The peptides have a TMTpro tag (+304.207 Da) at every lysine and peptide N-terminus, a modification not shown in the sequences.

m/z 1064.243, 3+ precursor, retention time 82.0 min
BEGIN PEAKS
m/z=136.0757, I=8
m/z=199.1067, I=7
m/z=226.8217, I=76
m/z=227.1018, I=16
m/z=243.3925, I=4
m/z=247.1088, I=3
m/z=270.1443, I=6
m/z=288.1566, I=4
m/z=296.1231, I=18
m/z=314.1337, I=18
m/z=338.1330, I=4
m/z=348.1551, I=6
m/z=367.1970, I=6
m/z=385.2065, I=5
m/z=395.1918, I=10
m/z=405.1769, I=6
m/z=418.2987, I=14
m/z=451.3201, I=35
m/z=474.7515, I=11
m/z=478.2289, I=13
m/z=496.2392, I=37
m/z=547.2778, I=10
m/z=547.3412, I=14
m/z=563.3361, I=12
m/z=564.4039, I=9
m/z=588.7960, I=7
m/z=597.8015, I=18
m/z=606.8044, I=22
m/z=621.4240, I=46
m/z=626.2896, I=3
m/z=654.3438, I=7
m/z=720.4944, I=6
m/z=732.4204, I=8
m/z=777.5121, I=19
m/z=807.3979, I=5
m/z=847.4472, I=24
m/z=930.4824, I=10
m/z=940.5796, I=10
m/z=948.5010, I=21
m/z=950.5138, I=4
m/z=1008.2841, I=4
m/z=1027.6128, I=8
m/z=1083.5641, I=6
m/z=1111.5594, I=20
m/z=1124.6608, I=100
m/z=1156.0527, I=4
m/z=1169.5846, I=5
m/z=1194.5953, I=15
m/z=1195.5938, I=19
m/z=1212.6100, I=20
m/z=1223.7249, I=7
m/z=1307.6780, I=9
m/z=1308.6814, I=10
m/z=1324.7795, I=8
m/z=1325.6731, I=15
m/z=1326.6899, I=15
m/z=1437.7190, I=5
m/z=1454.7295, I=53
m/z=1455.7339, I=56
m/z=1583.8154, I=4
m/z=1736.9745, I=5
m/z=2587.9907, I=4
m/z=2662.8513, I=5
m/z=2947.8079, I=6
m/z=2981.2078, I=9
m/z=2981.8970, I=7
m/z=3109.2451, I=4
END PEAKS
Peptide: IEGQDTYTIEPESVTVPSYGVGLK
Chance of being right: 99%
PTMs: only the fixed ones; Chemical formula: C131[13C]14H230N28[15N]4O47; Calculated monoisotopic mass: 3189.6942 Da; Matched intensity: 66%; Bonds covered: 18 of 23; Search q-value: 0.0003; Observed mass: 3189.707 Da; Order not fixed by the main ion series: G3-Q4, I9-E10, P11-V14
Peaks accounted for:
451.3201	y1
564.4039	y2
621.4240	y3
720.4944	y4
777.5121	y5
940.5796	y6
1027.6128	y7
1124.6608	y8
1223.7249	y9
1324.7795	y10
1736.9745	y14
418.2987	b1
547.3412	b2
732.4204	b4
847.4472	b5
948.5010	b6
1111.5594	b7
1212.6100	b8
1454.7295	b10
930.4824	b6-H2O
1194.5953	b8-H2O
1307.6780	b9-H2O
1437.7190	b10-NH3
1083.5641	a7
199.1067	int(EP-CO)
227.1018	int(EP)
270.1443	int(SVT-H2O)
288.1566	int(SVT)
296.1231	int(PES-H2O)
314.1337	int(PES)
348.1551	int(PSY)
385.2065	int(TVPS)
405.1769	int(PSYG)
136.0757	Y immonium
1195.5938	b8-H2O isotope
1308.6814	b9-H2O isotope
1455.7339	b10 isotope

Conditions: The sample under study is from Bdellovibrio bacteriovorus HD100. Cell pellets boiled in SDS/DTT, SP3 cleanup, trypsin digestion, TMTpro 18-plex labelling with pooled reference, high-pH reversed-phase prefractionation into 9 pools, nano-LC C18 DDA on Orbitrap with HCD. Experimental condition: strain: HD100 and K-12 MG1655; material: cell pellet; genotype: wild type; medium: Ca/HEPES buffer. Digestion was done with trypsin. Acquired on Orbitrap Fusion Lumos.